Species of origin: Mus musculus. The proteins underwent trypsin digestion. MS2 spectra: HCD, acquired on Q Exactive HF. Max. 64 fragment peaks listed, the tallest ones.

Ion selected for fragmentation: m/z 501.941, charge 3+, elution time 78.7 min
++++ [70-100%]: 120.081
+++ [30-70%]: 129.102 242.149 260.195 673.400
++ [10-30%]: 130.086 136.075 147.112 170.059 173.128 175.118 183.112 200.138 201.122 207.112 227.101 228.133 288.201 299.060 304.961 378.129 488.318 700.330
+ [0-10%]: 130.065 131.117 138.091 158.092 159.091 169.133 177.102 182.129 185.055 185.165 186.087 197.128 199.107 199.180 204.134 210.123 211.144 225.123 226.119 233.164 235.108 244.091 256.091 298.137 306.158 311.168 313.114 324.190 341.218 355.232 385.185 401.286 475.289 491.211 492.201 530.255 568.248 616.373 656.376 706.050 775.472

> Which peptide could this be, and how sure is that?
#1 QVLFDDIGQSLIR - firm, 99%

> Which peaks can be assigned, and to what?
120.081 [imm F]; 158.092 [y1-NH3]; 175.118 [y1]; 200.138 [a2]; 210.123 [b2-H2O]; 228.133 [b2]; 288.201 [y2]; 324.190 [b3-NH3]; 341.218 [b3]; 378.129 [internal FDD]; 401.286 [y3]; 488.318 [y4]; 491.211 [internal LFDD]; 616.373 [y5]; 656.376 [y6-NH3]; 673.400 [y6]; 700.330 [b6-H2O]

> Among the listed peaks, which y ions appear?
y1, y2, y3, y4, y5 and y6.